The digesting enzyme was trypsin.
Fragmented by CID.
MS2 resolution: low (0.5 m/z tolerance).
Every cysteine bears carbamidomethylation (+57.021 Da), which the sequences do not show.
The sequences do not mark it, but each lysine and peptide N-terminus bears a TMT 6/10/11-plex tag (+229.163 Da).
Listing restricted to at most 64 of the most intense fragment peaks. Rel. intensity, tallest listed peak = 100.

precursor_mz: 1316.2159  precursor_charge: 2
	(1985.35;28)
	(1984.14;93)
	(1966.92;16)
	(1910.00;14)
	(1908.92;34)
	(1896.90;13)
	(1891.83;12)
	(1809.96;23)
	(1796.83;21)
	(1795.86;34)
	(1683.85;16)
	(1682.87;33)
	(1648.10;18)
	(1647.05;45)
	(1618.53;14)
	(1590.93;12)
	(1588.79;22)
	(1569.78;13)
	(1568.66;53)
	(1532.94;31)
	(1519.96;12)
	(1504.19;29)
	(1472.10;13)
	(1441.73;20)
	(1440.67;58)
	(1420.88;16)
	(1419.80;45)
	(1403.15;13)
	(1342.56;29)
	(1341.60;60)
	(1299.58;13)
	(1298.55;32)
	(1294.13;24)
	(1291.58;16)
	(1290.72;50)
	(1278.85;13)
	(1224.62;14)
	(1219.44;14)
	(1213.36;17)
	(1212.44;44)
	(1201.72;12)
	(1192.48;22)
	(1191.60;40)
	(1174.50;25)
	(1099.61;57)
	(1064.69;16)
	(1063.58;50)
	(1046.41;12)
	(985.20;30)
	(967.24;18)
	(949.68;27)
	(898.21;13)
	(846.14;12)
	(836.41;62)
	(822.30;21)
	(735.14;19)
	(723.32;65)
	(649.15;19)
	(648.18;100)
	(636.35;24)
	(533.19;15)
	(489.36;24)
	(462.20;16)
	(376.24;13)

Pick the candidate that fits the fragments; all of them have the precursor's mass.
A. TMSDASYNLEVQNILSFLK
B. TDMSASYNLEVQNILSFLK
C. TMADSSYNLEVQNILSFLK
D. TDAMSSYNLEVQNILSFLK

Candidate C.

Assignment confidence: firm
Fragment assignments:
648.18  b4
1984.14  y15
723.32  y4
836.41  y5
1341.60  b10
1440.67  b11
1099.61  b8
1568.66  b12
1063.58  y7
1290.72  y9
1647.05  y12
1419.80  y10
1212.44  b9
1191.60  y8
1908.92  b15
1795.86  b14
1682.87  b13
1532.94  y11
985.20  b7
1342.56  b10 isotope
949.68  y6
489.36  y2
636.35  y3
1809.96  y13
1192.48  y8 isotope
1796.83  b14 isotope
822.30  b6
1441.73  b11 isotope
649.15  b4 isotope
735.14  b5
1648.10  y12 isotope
967.24  b7-H2O
1213.36  b9 isotope
1683.85  b13 isotope
1420.88  y10 isotope
1064.69  y7 isotope
462.20  b2
1291.58  y9 isotope
533.19  b3
1910.00  b15 isotope
1569.78  b12 isotope
1896.90  y14
376.24  y1
1891.83  b15-NH3